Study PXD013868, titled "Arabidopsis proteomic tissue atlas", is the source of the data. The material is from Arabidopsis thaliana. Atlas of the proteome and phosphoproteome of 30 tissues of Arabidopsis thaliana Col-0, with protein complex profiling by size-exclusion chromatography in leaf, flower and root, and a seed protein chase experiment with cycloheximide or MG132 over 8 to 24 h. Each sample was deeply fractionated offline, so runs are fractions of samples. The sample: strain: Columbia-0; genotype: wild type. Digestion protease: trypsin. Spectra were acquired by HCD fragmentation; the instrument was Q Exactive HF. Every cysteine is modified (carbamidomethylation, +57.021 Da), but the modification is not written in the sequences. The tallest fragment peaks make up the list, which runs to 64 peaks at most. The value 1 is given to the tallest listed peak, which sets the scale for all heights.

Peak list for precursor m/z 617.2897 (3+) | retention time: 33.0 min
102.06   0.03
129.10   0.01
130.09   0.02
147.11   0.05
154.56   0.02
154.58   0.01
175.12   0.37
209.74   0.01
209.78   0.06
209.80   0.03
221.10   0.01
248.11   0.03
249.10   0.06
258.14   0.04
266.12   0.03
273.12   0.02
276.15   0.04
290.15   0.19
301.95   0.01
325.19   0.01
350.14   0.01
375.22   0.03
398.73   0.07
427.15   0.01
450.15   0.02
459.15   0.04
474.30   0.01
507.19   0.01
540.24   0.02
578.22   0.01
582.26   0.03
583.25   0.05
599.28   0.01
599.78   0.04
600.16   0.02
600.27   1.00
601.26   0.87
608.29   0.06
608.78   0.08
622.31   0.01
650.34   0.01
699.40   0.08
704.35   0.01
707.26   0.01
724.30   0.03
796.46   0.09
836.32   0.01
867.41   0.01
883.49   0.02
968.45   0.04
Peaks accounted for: 796.46 y7; 699.40 y6; 398.73 y7++; 249.10 b2-NH3; 147.11 y1; 276.15 y2; 258.14 y2-H2O; 102.06 immonium E; 375.22 y3; 266.12 b2; 248.11 b2-H2O; 724.30 b6; 130.09 y1-NH3; 883.49 y8; 474.30 y4; 578.22 b5-NH3; 129.10 y1-H2O; 707.26 b6-NH3; 507.19 b4-NH3
Sequences that fit:
1. QHEEAEENSPPQVVEK: 99%
Mods: none
Formula: C77H120N22O31
Monoisotopic mass: 1848.8490 Da
Precursor error: -0.9 ppm
Explained intensity: 18%
Measured neutral mass: 1848.847 Da